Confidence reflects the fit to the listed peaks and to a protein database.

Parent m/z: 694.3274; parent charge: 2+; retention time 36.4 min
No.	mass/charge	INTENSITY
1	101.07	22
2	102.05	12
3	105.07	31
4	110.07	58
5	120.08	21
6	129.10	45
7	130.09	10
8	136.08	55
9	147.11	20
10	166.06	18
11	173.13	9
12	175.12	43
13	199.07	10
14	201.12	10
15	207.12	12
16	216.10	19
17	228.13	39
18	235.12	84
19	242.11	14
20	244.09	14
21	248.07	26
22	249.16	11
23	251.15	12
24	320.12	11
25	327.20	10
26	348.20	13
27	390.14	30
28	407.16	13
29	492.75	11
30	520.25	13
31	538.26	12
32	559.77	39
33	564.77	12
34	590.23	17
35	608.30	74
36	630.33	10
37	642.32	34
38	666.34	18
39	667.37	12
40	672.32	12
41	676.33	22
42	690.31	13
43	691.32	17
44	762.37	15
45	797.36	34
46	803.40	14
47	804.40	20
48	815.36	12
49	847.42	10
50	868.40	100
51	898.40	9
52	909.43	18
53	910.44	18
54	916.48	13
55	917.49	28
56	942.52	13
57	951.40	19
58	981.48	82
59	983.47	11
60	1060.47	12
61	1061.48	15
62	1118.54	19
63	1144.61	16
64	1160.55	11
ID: [Carbamidomethyl]-DPHLAC[Carbamidomethyl]VAYER (moderate); else D[Carbamidomethyl]PHLAC[Carbamidomethyl]VAYER (very weak)
The fragments leave the site open.
Matched peaks, taking the likeliest candidate: {"868.40": "y7", "981.48": "y8", "608.30": "y10 2+", "110.07": "immonium H", "136.08": "immonium Y", "175.12": "y1", "559.77": "y9 2+", "797.36": "y6", "1118.54": "y9", "242.11": "a2", "348.20": "internal-PHL", "407.16": "b3", "520.25": "b4", "538.26": "y4", "102.05": "immonium E"}

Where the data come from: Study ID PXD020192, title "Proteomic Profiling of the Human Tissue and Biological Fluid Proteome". Sample organism: Homo sapiens. The sample: material: frontal cortex; clinical group: normal. Protease: trypsin. Instrument: Q Exactive HF, HCD.